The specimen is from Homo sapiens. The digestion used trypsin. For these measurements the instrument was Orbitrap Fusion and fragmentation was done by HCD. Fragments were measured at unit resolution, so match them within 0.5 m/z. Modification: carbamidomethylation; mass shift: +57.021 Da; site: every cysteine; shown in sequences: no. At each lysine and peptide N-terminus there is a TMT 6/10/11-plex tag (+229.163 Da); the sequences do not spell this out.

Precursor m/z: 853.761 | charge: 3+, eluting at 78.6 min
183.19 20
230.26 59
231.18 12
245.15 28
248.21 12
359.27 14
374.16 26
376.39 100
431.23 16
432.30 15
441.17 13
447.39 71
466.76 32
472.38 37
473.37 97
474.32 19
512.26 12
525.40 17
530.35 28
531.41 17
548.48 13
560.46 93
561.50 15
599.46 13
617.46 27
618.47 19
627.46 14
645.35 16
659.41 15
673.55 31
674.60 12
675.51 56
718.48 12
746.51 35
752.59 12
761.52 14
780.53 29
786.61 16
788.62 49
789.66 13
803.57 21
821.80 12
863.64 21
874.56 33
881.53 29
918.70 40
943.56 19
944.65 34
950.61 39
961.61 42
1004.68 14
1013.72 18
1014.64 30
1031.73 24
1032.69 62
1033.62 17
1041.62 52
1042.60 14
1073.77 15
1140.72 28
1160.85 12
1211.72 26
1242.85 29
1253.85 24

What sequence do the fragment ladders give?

The precursor ion at m/z 853.761 carries charge 3+, so its neutral mass is 2558.261 Da.

y ions, from the C-terminus, starting at water plus a proton (19.018):
y1 376.39: +357.37 = K(+229.16)
y2 447.39: +71.00 = A
y3 560.46: +113.07 = L/I
y4 675.51: +115.05 = D
y5 803.57: +128.06 = Q
y6 918.70: +115.13 = D
y7 1031.73: +113.03 = L/I
y8 1160.85: +129.12 = E
From the last y ion to the intact peptide (MH+): 1398.42 = an open gap

b ladder (N-terminus first), start = proton (1.007):
b2 473.37: +472.36 = a gap that fits D + Q, or E + N, or G + W, or R + S, after taking off the terminal +229.16 (order open)
b3 530.35: +56.98 = G
b4 617.46: +87.11 = S
b5 780.53: +163.07 = Y
b6 881.53: +101.00 = T
b7 1041.62: +160.09 = C(+57.02)
b8 1140.72: +99.10 = V
b9 1211.72: +71.00 = A

Given the precursor mass, the b ion at 1211.72 and the y ion at 1160.85 break bonds that are 187.71 apart: a gap that fits G + M, or S + T (order open)

Sequence with mass gaps: [472.36 Da]GSYTCVA[187.71 Da]ELDQDLAK. Each L may be isoleucine.

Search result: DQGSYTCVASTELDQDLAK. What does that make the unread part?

The gap of 472.36 is [TMT6plex]-DQ, calculated 472.248.
The gap of 187.71 is ST, calculated 188.080.
The whole peptide comes to 2558.258 Da, against 2558.261 measured.

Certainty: high
What each peak is: 376.39 y1, 447.39 y2, 473.37 b2, 474.32 b2 isotope, 530.35 b3, 560.46 y3, 561.50 y3 isotope, 599.46 b4-H2O, 617.46 b4, 675.51 y4, 780.53 b5, 803.57 y5, 821.80 b13++, 881.53 b6, 918.70 y6, 1013.72 y7-H2O, 1014.64 y7-NH3, 1031.73 y7, 1041.62 b7, 1042.60 b7 isotope, 1140.72 b8, 1160.85 y8, 1211.72 b9